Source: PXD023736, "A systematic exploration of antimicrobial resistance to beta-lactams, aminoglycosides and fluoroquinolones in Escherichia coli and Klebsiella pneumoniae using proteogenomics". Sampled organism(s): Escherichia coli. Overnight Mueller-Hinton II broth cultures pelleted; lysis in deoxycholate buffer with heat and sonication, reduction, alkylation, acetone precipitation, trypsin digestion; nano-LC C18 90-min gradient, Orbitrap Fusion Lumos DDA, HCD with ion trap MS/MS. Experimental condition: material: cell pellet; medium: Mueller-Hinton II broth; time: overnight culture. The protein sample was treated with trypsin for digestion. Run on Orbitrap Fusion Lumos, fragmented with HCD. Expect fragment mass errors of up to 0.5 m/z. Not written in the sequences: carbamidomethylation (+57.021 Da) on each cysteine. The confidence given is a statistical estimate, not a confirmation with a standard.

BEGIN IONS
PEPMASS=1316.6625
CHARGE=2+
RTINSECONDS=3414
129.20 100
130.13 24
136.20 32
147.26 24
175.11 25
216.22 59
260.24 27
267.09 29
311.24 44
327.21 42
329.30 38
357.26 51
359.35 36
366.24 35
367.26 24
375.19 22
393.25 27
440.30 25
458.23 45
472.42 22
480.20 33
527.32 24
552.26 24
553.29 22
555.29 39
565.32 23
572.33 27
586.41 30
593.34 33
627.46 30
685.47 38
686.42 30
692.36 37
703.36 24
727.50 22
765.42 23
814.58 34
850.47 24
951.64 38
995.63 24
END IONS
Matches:
- SKLENMFANMTEGEVHEVNIVLK, 99%
Modified residues: none; Chemical formula: C114H186N30O37S2; Error: +2.6 ppm; Share of listed intensity explained: 53%; Cleavages seen: 15 of 22; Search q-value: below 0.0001; Protein: Translation initiation factor IF-2 (infB, P0A706); Location: 672-694; Taxon: Escherichia coli; Order not fixed by the main ion series: S1-K2, A8-G13, E14-V15
Annotation: 147.26 y1, 260.24 y2, 359.35 y3, 472.42 y4, 586.41 y5, 685.47 y6, 814.58 y7, 951.64 y8, 216.22 b2, 329.30 b3, 458.23 b4, 572.33 b5, 703.36 b6, 850.47 b7, 727.50 b13(2+), 129.20 y1-H2O, 311.24 b3-H2O, 440.30 b4-H2O, 555.29 b5-NH3